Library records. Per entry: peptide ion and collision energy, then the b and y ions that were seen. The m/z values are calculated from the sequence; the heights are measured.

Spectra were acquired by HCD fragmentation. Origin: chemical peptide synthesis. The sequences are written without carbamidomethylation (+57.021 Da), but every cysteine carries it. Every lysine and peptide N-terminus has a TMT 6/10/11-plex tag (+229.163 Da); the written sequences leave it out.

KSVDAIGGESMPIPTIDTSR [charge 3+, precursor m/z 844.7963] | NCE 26
363.199 80 y3
395.209 150 y7^2+
444.781 330 b4^2+
478.226 40 y4
480.300 100 b5^2+
500.277 60 y9^2+
536.842 320 b6^2+
565.353 110 b7^2+
565.797 30 y10^2+
593.863 60 b8^2+
658.385 340 b9^2+
692.357 40 y6
701.901 609 b10^2+
767.421 999 b11^2+
789.410 410 y7
815.947 80 b12^2+
872.489 400 b13^2+
999.547 629 y9
1085.595 60 b17^2+
1130.587 60 y10
1217.620 50 y11
1460.705 60 y14
1533.835 40 b11

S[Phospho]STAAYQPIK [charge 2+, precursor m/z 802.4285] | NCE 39
376.276 849 y1
397.169 110 b1
489.360 80 y2
586.413 999 y3
656.285 40 b4
714.471 70 y4
727.323 90 b5
877.534 70 y5
890.386 30 b6
948.572 50 y6

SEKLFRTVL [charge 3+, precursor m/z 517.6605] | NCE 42
132.102 150 y1
231.170 130 y2
317.202 140 b1
332.218 10 y3
402.255 679 b3^2+
446.245 180 b2
458.797 999 b4^2+
488.319 80 y4
532.331 539 b5^2+
553.368 100 y7^2+
610.382 50 b6^2+
617.890 160 y8^2+
635.388 110 y5
660.906 20 b7^2+
748.472 80 y6

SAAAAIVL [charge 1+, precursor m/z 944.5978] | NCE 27
317.202 40 b1
388.239 80 b2
459.276 170 b3
530.314 310 b4
601.351 689 b5
714.435 999 b6
813.503 719 b7

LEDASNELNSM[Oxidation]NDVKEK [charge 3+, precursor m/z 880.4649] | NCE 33
343.254 310 b1
376.276 380 y1
431.792 80 y3^2+
472.297 290 b2
481.326 589 y4^2+
505.318 260 y2
538.839 80 y5^2+
587.324 999 b3
595.861 110 y6^2+
658.361 300 b4
669.379 20 y7^2+
712.895 10 y8^2+
745.393 260 b5
769.916 10 y9^2+
862.576 210 y3
988.478 549 b7
1027.035 10 y14^2+
1076.672 50 y5
1084.549 20 y15^2+
1101.562 230 b8
1190.714 80 y6
1215.605 130 b9
1302.637 50 b10

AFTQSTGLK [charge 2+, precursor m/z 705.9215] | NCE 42
301.207 999 b1
376.276 659 y1
448.276 470 b2
489.360 120 y2
546.381 290 y3
549.323 270 b3
647.429 170 y4
677.382 220 b4
734.461 190 y5
764.414 130 b5
862.520 70 y6
865.462 60 b6
922.483 100 b7
963.567 60 y7
1035.567 40 b8
1110.636 50 y8

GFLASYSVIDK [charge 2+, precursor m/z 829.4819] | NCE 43
287.192 569 b1
376.276 999 y1
434.260 899 b2
491.303 230 y2
547.344 549 b3
604.387 170 y3
618.381 440 b4
703.455 60 y4
705.413 320 b5
790.487 90 y5
868.477 130 b6
953.551 40 y6
955.509 190 b7
1040.583 50 y7
1054.577 40 b8
1111.620 40 y8
1167.661 20 b9
1282.688 20 b10

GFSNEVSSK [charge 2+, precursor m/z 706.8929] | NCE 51
287.192 999 b1
376.276 250 y1
434.260 420 b2
463.308 140 y2
521.292 330 b3
550.340 190 y3
635.335 579 b4
649.408 60 y4
764.378 330 b5
778.451 30 y5
863.446 20 b6

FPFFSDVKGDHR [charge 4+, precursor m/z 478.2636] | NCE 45
175.119 290 y1
312.178 589 y2
377.239 999 b1
421.246 20 y5^2+
470.780 30 y6^2+
474.291 130 b2
484.226 20 y4
528.293 10 y7^2+
571.809 30 y8^2+
621.360 250 b3
768.428 10 b4

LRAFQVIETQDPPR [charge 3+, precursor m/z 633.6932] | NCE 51
175.119 999 y1
250.181 110 b2^2+
272.172 240 y2
285.700 30 b3^2+
343.254 110 b1
359.234 60 b4^2+
369.224 659 y3
423.263 270 b5^2+
472.798 80 b6^2+
499.355 40 b2
529.340 30 b7^2+
570.393 20 b3
593.861 20 b8^2+
717.461 90 b4
845.519 80 b5
944.588 20 b6

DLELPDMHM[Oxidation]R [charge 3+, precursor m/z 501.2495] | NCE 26
175.119 50 y1
230.110 40 y3^2+
295.631 160 y4^2+
322.154 50 y2
345.197 30 b1
353.144 10 y5^2+
401.670 729 y6^2+
458.212 90 y7^2+
458.281 160 b2
459.213 120 y3
587.324 999 b3
590.254 110 y4
590.797 20 b8^2+
700.408 539 b4
705.281 150 y5
802.333 340 y6
912.488 140 b6
1043.528 20 b7

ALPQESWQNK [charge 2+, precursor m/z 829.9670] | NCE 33
301.207 649 b1
376.276 140 y1
414.291 999 b2
490.319 170 y2
511.344 10 b3
618.377 150 y3
623.325 150 y8^2+
639.403 60 b4
679.867 60 y9^2+
768.445 120 b5
804.457 80 y4
855.477 60 b6
891.489 160 y5
1020.531 70 y6
1041.557 30 b7
1148.590 30 y7
1169.615 40 b8
1245.642 500 y8
1283.658 30 b9
1358.727 60 y9

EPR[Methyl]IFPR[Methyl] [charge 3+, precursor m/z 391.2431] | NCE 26
189.135 10 y1
286.187 30 y2
313.695 20 b3^2+
359.213 400 b1
370.237 20 b4^2+
407.258 999 y6^2+
433.256 30 y3
443.771 30 b5^2+
546.340 30 y4

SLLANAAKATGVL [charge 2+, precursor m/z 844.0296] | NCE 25
543.370 143 b3
614.407 285 b4
649.913 285 b9^2+
700.437 285 b10^2+
728.948 285 b11^2+
778.482 999 b12^2+